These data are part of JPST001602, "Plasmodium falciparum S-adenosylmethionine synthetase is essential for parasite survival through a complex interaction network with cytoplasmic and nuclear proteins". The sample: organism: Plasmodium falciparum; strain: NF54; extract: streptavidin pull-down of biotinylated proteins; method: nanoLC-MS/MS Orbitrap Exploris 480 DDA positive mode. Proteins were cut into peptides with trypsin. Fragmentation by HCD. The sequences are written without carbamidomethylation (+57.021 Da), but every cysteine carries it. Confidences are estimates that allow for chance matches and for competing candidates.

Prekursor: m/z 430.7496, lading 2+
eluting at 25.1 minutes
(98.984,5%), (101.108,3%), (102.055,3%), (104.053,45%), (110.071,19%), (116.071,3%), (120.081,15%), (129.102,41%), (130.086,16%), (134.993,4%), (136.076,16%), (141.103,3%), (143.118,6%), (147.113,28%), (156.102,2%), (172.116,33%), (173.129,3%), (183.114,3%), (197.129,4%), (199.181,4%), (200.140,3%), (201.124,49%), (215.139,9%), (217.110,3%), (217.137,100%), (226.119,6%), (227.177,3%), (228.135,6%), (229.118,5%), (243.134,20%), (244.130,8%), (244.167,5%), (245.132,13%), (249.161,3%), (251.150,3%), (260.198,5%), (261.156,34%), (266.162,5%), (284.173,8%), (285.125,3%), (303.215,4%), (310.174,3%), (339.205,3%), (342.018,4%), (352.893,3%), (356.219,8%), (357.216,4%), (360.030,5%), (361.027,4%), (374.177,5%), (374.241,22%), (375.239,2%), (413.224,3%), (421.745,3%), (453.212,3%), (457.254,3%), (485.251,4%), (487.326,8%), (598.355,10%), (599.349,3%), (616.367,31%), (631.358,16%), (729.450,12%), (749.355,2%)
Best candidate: MIEIINK (confidence 50%); or MIELLNK (confidence 50%)
The I/L forms fit the peaks equally well.
Assigned peaks for the first candidate: 217.137 a2, 104.053 M immonium, 129.102 y1-H2O, 261.156 y2, 616.367 y5, 147.113 y1, 374.241 y3, 243.134 IE internal, 130.086 y1-NH3, 245.132 b2, 729.450 y6, 598.355 y5-H2O, 215.139 IE-CO internal, 356.219 y6-H2O^2, 487.326 y4, 244.130 y2-NH3, 228.135 IN internal, 244.167 y4^2, 374.177 b3, 199.181 II-CO internal, 357.216 y3-NH3, 102.055 E immonium, 599.349 y5-NH3, 101.108 K immonium, 421.745 parent-H2O^2, 200.140 IN-CO internal, 227.177 II internal